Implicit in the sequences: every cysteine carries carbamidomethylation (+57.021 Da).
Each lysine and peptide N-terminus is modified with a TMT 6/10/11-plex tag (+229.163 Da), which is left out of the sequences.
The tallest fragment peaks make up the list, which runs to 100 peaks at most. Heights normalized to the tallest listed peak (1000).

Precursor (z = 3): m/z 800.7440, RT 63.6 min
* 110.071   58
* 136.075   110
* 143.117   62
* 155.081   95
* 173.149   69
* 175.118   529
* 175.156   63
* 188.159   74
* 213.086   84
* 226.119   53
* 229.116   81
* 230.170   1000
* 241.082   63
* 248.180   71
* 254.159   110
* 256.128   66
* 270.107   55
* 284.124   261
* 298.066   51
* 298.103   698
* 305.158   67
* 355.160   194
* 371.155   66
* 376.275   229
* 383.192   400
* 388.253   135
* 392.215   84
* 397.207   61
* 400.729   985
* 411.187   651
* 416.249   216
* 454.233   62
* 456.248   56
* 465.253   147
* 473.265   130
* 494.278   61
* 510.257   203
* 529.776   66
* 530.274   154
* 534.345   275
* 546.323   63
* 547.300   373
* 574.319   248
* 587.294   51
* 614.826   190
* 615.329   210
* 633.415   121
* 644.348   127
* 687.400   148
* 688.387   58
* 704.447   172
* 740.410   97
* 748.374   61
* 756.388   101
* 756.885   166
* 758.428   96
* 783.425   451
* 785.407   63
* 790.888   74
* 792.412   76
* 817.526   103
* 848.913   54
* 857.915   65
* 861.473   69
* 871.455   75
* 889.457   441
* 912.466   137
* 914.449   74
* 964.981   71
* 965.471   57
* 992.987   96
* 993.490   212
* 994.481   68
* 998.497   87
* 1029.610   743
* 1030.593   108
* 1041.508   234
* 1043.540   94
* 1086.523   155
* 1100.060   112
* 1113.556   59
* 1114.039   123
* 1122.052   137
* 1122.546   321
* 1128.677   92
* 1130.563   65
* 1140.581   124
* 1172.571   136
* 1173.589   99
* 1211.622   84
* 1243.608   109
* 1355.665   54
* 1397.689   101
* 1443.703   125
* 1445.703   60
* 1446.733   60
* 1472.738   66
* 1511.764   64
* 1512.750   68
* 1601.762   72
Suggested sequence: WGTLDSPGEAVEEPRPQFR
Reliability: 0.99
PTMs: only the fixed ones; Molecular formula: C104[13C]4H163N28[15N]O33; Calculated monoisotopic mass: 2399.2073 Da; Precursor error: +1.2 ppm; Backbone bonds with an ion: 13 of 18; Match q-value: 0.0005
Labelled peaks: 175.118: y1, 547.300: y4, 400.729: y6++, 465.253: y7++, 529.776: y8++, 614.826: y10++, 1511.764: y13, 756.388: y13++, 992.987: y18++, 416.249: b1, 473.265: b2, 574.319: b3, 687.400: b4, 889.457: b6, 1043.540: b8, 1172.571: b9, 1243.608: b10, 1113.556: b18++, 305.158: y2-NH3, 530.274: y4-NH3, 783.425: y6-NH3, 392.215: y6-NH3++, 912.466: y7-NH3, 456.248: y7-H2O++, 1041.508: y8-NH3, 1140.581: y9-NH3, 1211.622: y10-NH3, 1397.689: y12-NH3, 790.888: y14-H2O++, 848.913: y15-NH3++, 871.455: b6-H2O, 388.253: a1, 546.323: a3, 861.473: a6, 284.124: int PGE, 355.160: int PGEA, 371.155: int SPGE, 454.233: int PGEAV, 230.170: cleaved tag, 615.329: y10++ isotope, 756.885: y13++ isotope, 993.490: y18++ isotope

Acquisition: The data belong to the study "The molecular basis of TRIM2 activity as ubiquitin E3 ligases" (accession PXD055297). The study's record names Homo sapiens and Mus musculus. Lysis, reduction/alkylation, SP3 trypsin digestion, TMT isobaric labelling, pooling, offline high pH reversed-phase fractionation; nanoLC C18 with DDA on Orbitrap Fusion Lumos, positive mode. Experimental condition: method: TMT isobaric labelling, high pH reversed-phase fractionation, nanoLC-MS/MS DDA; fraction: fraction 10. Digestion was done with trypsin. The spectra were recorded with HCD fragmentation.